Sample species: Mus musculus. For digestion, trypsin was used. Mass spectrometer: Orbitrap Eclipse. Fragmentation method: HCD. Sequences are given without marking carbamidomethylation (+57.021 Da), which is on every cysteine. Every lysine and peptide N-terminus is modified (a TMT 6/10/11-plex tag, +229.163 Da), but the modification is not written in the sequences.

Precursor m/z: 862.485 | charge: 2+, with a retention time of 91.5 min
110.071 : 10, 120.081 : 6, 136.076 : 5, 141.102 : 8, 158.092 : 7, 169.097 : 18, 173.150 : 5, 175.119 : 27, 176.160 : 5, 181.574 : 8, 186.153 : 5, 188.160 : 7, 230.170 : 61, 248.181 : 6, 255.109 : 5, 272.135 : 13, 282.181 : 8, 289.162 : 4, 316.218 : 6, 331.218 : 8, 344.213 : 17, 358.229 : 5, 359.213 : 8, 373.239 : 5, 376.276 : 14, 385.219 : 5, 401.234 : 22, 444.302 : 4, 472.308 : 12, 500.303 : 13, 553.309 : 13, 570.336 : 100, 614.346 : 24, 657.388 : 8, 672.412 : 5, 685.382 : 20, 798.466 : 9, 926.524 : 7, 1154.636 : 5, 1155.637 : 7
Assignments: int(PA-CO) at 141.102; y1-NH3+ at 158.092; int(PA) at 169.097; y1+ at 175.119; intact tag at 230.170; y2-NH3+ at 272.135; int(PAL) at 282.181; y2+ at 289.162; a1+ at 316.218; b1+ at 344.213; a2+ at 373.239; y3-NH3+ at 385.219; b2+ at 401.234; a3+ at 472.308; b3+ at 500.303; y5-NH3+ at 553.309; y5+ at 570.336; b4+ at 614.346; a5+ at 657.388; b5+ at 685.382; b6+ at 798.466; b7+ at 926.524; b9+ at 1154.636
Best candidate: NGVNALQLDPALNR [high, 99%]
Matched intensity: 78%
Protein: WD repeat-containing protein 48 (Wdr48, Q8BH57)
Observed mass: 1722.955 Da
Order taken from the database: L8-D9, P10-L12